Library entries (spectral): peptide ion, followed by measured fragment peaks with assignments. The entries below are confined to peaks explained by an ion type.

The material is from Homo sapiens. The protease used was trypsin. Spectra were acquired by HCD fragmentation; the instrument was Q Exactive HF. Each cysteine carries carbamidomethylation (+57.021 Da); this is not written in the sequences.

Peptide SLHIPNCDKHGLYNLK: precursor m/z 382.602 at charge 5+
707.412 / 19 [y6]
681.342 / 15 [y11 2+]
537.309 / 21 [y4]
486.912 / 29 [y12 3+]
451.266 / 21 [b4]
422.739 / 13 [y7 2+]
374.241 / 20 [y3]
364.237 / 33 [internal LHI]
357.214 / 12 [y3-NH3]
338.183 / 100 [b3]
320.173 / 52 [b3-H2O]
278.116 / 17 [internal YN]
260.198 / 31 [y2]
251.151 / 89 [internal LH]
223.156 / 52 [internal LH-CO]
212.103 / 15 [internal PN]
173.129 / 33 [a2]
147.113 / 43 [y1]
136.076 / 89 [Imm-Y]
130.087 / 35 [y1-NH3]
129.103 / 63 [y1-H2O]
Probability: 0.99